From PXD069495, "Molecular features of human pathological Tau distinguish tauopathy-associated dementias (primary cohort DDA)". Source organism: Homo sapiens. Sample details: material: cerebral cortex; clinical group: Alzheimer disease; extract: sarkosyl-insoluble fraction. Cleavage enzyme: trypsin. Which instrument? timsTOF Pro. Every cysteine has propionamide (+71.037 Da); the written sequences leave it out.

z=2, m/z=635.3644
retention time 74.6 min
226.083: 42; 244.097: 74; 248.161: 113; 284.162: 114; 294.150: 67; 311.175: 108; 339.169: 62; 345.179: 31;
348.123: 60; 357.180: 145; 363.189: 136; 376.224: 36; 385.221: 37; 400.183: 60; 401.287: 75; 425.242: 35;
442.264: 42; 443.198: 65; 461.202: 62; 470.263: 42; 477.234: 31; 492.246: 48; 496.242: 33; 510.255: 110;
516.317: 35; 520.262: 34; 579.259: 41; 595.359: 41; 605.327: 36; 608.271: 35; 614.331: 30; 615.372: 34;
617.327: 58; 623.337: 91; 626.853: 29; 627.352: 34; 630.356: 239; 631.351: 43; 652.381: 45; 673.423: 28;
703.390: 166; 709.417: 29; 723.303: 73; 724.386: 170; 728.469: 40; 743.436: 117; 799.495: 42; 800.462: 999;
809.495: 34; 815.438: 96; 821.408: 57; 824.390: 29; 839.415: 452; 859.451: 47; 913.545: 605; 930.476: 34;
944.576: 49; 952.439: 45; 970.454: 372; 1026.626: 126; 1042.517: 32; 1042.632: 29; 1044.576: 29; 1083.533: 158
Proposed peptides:
1) ENIIGINDIIR 0.99
Chemical formula: C55H96N16O18; Calculated mass: 1268.7089 Da; Share of listed intensity explained: 46%; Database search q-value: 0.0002; Protein: Mitogen-activated protein kinase 1 (MAPK1, P28482); Location: 81-91; Species: Homo sapiens; Precursor neutral mass: 1268.714 Da; Order not shown by the fragments: E1-N2, I9-R11
Fragment matches:
401.287	y3
516.317	y4
630.356	y5
743.436	y6
800.462	y7
913.545	y8
1026.626	y9
244.097	b2
357.180	b3
470.263	b4
226.083	b2-H2O
339.169	b3-H2O
510.255	b5-NH3
623.337	b6-NH3
442.264	a4
626.853	prec-NH3++
400.183	internal GIND
627.352	prec-NH3++ isotope